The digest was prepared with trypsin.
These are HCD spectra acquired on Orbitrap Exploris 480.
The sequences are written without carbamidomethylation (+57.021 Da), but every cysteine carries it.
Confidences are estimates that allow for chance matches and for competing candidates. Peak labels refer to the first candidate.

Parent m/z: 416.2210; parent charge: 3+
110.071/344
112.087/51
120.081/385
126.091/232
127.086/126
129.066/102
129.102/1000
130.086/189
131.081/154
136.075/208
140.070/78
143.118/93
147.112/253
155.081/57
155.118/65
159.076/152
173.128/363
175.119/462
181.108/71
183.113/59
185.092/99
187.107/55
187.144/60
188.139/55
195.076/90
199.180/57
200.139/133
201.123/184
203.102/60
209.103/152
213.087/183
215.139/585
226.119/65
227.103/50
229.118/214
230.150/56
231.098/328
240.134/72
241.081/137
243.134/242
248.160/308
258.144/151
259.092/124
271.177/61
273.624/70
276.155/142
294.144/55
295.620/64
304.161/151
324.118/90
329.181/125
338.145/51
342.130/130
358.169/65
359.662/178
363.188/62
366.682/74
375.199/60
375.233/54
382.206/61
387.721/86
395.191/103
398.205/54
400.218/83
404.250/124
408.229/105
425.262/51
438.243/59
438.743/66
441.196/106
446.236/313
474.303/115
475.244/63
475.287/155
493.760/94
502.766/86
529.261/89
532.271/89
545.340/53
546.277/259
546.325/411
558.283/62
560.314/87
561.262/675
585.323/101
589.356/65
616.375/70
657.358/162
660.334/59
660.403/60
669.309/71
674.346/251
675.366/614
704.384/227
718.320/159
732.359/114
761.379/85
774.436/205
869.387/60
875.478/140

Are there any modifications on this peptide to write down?
No reportable modification.

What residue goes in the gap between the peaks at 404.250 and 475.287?
The residue matching the gap of 71.037 is alanine (A), residue mass 71.037.

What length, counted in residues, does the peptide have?
Number of residues: 11.

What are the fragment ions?
147.112 y1, 276.155 y2, 404.250 y3, 475.287 y4, 546.325 y5, 675.366 y6, 774.436 y7, 387.721 y7(2+), 875.478 y8, 438.243 y8(2+), 502.766 y9(2+), 243.134 b2, 129.102 y1-H2O, 130.086 y1-NH3, 258.144 y2-H2O, 657.358 y6-H2O, 329.181 y6-H2O(2+), 493.760 y9-H2O(2+), 558.283 y10-H2O(2+), 215.139 a2, 271.177 AAK internal, 400.218 EAAK internal, 438.743 y8(2+)+i

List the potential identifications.
LEETVEAAKEK
Posterior probability: 0.99

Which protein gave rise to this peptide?
(rape) hypothetical protein (BnaAnng35040D, A0A078JTB5, Brassica napus), residues 198 to 208 (other genes whose proteins hold it: 3).

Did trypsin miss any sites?
Yes: after K9 (1 in all).

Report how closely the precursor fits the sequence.
Theoretical m/z 416.2224; mass error -3.3 ppm.

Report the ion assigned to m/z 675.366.
m/z 675.366: y6, the last 6 residues (EAAKEK), charge 1+.